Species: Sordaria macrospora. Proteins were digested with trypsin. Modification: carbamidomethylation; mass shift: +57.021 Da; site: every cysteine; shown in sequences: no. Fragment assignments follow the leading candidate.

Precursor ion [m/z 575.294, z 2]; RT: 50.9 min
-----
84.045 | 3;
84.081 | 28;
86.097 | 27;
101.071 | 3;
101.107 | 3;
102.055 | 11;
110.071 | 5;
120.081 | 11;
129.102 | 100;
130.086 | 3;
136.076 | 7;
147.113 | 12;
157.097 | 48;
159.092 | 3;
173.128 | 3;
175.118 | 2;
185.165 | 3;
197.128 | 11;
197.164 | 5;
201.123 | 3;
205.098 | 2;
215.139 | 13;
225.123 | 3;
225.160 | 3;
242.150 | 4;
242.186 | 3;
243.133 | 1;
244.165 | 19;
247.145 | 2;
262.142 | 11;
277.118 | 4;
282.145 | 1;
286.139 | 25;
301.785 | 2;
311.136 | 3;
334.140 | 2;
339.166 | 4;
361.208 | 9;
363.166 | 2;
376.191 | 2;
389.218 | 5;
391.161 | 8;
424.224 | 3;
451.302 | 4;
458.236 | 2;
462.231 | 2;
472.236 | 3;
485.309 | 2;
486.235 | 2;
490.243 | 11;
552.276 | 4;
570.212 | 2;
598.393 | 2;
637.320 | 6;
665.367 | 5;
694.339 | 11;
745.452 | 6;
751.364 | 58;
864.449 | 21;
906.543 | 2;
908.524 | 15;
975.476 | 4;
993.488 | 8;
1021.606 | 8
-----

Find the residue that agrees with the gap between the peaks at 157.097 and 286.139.
The spacing comes out at 129.042. That corresponds to glutamate (E), residue mass 129.043.

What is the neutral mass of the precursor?
Result 1148.573 Da; calc: (m/z − 1.00728) × 2.

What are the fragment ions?
147.113 y1 +K, 262.142 y2 +D, 361.208 y3 +V, 637.320 y5 +FE, 694.339 y6 +G, 751.364 y7 +G, 864.449 y8 +I, 993.488 y9 +E, 157.097 b2 +GV, 286.139 b3 +E, 130.086 y1-NH3, 472.236 y4-H2O, 339.166 y6-NH3^2, 975.476 y9-H2O, 129.102 a2, 205.098 internal GF, 215.139 internal EI-CO, 225.123 internal EI-H2O, 243.133 internal EI, 277.118 internal FE, 334.140 internal GFE, 391.161 internal GGFE, 84.045 Imm-E-H2O, 84.081 Imm-K-NH3, 86.097 Imm-L/I, 101.107 Imm-K, 102.055 Imm-E, 120.081 Imm-F

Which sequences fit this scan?
GVEIGGFEVDK
Reliability: very strong
Close rivals: none

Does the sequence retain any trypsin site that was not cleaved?
Count: 0.

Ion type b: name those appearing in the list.
b2 and b3.

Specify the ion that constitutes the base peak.
The peak at m/z 129.102 comes from a2, that is, the first 2 residues (GV), charge 1+, minus CO.